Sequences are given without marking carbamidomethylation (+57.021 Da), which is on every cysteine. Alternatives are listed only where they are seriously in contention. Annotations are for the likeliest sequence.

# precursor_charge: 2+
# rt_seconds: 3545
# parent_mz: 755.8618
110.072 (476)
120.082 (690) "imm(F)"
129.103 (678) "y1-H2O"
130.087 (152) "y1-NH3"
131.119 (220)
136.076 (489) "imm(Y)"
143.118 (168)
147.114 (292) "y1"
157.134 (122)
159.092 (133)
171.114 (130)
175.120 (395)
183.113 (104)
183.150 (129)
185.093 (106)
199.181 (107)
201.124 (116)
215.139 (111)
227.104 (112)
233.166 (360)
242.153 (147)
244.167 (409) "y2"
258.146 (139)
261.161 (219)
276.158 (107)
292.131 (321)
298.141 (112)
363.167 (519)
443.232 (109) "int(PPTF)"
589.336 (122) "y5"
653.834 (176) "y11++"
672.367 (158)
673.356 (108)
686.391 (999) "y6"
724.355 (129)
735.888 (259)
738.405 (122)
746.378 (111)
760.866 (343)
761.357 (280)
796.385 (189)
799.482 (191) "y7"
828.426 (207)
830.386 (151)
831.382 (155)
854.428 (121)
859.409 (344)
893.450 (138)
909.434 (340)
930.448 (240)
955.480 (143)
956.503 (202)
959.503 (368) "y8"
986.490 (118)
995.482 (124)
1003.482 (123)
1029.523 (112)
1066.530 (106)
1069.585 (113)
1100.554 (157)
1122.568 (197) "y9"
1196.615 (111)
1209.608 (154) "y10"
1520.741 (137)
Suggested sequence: M(ox)GPSYCLPPTFPK (near certain, 99%)
Monoisotopic mass: 1509.6996 Da
Precursor mass error: +6.2 ppm
Matched intensity: 35%
Cleavages seen: 9 of 12
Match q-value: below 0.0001
Species: Homo sapiens
Precursor neutral mass: 1509.709 Da

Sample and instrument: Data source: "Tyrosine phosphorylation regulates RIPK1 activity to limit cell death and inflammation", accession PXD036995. Organism(s): Homo sapiens. Conditions of this sample: strain: HEK293T; material: cells; genotype: overexpression of Flag-tagged human RIPK1; treatment: anti-Flag pull-down of Flag-RIPK1; extract: anti-Flag immunoprecipitate, in-gel tryptic digest. Proteolysis: trypsin. Spectra were recorded on Orbitrap Fusion using HCD fragmentation.